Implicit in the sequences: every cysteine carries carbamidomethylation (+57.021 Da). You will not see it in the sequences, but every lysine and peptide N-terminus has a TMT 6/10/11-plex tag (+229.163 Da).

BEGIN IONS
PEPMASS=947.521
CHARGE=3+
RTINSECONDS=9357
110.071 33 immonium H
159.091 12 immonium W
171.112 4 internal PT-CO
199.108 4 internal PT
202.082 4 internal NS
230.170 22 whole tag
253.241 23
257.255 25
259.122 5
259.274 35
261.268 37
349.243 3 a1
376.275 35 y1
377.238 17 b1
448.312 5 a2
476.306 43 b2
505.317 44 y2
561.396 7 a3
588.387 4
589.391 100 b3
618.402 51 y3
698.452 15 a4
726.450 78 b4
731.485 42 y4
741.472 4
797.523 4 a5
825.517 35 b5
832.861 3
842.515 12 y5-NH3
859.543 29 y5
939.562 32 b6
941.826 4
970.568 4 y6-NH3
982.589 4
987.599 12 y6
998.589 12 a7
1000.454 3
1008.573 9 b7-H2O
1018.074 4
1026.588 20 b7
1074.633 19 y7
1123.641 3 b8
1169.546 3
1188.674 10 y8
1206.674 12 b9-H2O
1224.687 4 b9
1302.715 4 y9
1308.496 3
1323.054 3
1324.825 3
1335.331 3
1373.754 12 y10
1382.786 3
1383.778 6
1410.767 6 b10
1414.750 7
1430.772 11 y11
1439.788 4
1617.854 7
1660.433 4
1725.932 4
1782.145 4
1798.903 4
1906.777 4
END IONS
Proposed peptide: FVIHVNSPTWGANNSQQLLEK
Est. probability: 0.99
Mods: only the fixed ones; Calculated mass: 2839.5387 Da; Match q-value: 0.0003; Protein: Histone H2A (MGAL_10B002524, A0A8B6DIA6); Precursor neutral mass: 2839.541 Da; Residues the ladder does not order: none

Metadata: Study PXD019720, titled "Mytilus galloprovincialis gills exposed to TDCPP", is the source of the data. Organism of origin: Mytilus galloprovincialis. Sample details: run type: fraction series; material: gills; mixed conditions: control, solvent control (acetone) and TDCPP 10 µg/L at 7 and 28 days; extract: high pH reversed-phase peptide fraction; fraction: fraction 8. Enzymatic digestion was performed using trypsin. Measured on LTQ Orbitrap Elite.